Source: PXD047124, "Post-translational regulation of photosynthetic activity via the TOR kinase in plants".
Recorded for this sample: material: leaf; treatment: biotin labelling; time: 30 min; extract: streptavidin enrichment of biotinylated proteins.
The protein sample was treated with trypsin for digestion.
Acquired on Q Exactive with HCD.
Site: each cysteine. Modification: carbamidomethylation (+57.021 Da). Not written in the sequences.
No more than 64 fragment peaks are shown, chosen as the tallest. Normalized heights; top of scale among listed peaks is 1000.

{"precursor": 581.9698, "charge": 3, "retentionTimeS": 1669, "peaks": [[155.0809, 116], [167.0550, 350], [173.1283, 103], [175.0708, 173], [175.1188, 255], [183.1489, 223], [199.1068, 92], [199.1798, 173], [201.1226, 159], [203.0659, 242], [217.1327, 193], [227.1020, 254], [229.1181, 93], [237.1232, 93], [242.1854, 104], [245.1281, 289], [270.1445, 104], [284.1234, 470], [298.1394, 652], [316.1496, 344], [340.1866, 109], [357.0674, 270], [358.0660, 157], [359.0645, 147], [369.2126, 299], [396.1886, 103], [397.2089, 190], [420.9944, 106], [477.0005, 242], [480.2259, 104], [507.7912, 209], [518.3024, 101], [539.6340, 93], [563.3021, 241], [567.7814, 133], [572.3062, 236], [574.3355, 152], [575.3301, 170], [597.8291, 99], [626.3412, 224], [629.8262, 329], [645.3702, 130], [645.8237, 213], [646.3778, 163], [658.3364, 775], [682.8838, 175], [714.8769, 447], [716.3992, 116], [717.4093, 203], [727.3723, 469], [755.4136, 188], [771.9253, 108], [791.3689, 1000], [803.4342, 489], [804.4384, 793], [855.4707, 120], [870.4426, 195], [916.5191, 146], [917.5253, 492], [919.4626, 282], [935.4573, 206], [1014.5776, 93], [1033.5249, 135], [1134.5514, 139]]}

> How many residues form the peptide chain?
Residues: 16.

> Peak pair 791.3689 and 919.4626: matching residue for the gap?
The residue mass of lysine (K) is 128.0950, which matches the gap of 128.0937.

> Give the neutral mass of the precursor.
1742.888 Da = 3 × (m/z − 1.00728).

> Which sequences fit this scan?
DSLLGPEIKPVDAM[+15.9949]SR
Conf.: very high, 99%

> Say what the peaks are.
175.07 a2; 175.12 y1; 203.07 b2; 284.12 GPE internal; 298.14 b3-H2O; 316.15 b3; 340.19 PEI internal; 396.19 y7++; 397.21 LGPE internal; 480.23 y4; 575.33 b11++; 597.83 y11-CH4SO++; 626.34 y12-CH4SO++; 629.83 y11++; 658.34 y12++; 682.88 y13-CH4SO++; 714.88 y13++; 727.37 y7-CH4SO; 791.37 y7; 855.47 y8-CH4SO; 919.46 y8

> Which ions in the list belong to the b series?
b2, b3 and b11.